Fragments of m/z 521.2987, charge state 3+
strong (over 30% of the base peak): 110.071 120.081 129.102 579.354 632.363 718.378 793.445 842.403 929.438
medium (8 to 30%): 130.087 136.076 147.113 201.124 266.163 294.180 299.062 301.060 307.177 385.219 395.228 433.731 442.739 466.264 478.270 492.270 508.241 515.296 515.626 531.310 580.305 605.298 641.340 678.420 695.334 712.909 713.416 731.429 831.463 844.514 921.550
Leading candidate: HKDFLKDVIATFK (confidence 99%)
Modifications: none
Elemental formula: C74H116N18O19
Precursor mass error: +5.0 ppm
Backbone bonds with an ion: 10 of 12
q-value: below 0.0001
Protein: Pyridoxine 5'-phosphate synthase (pdxJ, F0RD62)
Precursor neutral mass: 1560.874 Da
Ions assigned: 110.071 is imm(H); 120.081 is imm(F); 129.102 is y1-H2O; 130.087 is y1-NH3; 147.113 is y1; 266.163 is b2; 294.180 is y2; 385.219 is b6^2+; 395.228 is y3; 433.731 is b7-H2O^2+; 442.739 is b7^2+; 466.264 is y4; 492.270 is b8^2+; 515.296 is precursor-H2O^3+; 515.626 is precursor-NH3^3+; 579.354 is y5; 641.340 is b5; 678.420 is y6; 712.909 is y12^2+; 713.416 is y12^2+ 13C; 793.445 is y7; 921.550 is y8

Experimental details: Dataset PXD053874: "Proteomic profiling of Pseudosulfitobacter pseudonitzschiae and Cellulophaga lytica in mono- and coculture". The study covers Cellulophaga lytica and Pseudosulfitobacter pseudonitzschiae. Recorded for this sample: material: cells from agar colonies; medium: RMAR agar (1.2% agar). Digestion enzyme: trypsin. MS2 spectra: HCD, acquired on Orbitrap Exploris 480.